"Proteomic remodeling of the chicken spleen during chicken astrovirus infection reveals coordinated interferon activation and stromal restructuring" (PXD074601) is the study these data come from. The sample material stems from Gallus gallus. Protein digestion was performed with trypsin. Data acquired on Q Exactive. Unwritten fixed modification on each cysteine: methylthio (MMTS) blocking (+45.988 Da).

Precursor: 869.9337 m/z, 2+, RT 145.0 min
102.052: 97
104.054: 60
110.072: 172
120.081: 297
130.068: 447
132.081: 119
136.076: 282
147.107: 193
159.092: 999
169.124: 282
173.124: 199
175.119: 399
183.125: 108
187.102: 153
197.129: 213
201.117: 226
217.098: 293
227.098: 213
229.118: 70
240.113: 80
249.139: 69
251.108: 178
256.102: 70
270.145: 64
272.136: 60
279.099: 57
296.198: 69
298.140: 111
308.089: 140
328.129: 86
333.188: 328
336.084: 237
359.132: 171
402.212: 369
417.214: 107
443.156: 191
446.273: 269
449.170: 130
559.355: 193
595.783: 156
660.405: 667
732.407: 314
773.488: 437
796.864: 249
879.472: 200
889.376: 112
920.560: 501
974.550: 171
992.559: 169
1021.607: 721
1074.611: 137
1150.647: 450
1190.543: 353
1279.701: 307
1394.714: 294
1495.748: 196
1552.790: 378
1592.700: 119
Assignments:
175.119 y1+
333.188 y3+
446.273 y4+
559.355 y5+
660.405 y6+
773.488 y7+
920.560 y8+
1021.607 y9+
1150.647 y10+
1279.701 y11+
1394.714 y12+
1495.748 y13+
1552.790 y14+
120.081 Imm-F
159.092 Imm-W
Peptide: WGTDEETFITILGTR (confident)
Precursor error: -2.6 ppm | Share of listed intensity explained: 47% | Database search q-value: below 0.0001 | From protein: Annexin A5 (ANXA5, P17153) | Position in protein: 187-201 | Neutral mass: 1737.853 Da | Order taken from the database: G13-T14